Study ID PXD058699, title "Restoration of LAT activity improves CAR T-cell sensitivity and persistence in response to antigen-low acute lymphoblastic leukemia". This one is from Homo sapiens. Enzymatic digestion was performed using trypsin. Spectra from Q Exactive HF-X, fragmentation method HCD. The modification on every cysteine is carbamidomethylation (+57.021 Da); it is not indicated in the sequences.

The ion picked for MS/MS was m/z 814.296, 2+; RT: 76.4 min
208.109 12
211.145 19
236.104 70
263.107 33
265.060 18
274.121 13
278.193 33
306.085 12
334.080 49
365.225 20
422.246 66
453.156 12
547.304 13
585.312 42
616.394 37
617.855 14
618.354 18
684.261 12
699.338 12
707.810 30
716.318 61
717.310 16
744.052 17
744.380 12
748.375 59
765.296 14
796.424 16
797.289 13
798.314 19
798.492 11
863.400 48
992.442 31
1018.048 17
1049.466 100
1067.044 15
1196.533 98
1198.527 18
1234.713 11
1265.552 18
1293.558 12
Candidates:
  S[Phospho]PS[Phospho]FGEDYYGPSR[Label:13C(6)]: almost certain
Modifications: phosphorylation on S1, phosphorylation on S3 and a heavy SILAC label on R13
Molecular formula: C59[13C]6H90N16O29P2
Monoisotopic mass: 1626.5736 Da
Explained intensity: 48%
Bonds covered: 9 of 12
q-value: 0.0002
Source protein: Dual specificity protein kinase CLK3 (CLK3, P49761)
Location: 76-88
Species: Homo sapiens
Precursor neutral mass: 1626.577 Da
Residues the ladder does not order: S1-P2, P11-R13
Fragment assignments:
- 365.225: y3
- 422.246: y4
- 585.312: y5
- 748.375: y6
- 863.400: y7
- 992.442: y8
- 1049.466: y9
- 1196.533: y10
- 265.060: b2
- 1265.552: y11-H3PO4
- 334.080: b3-H3PO4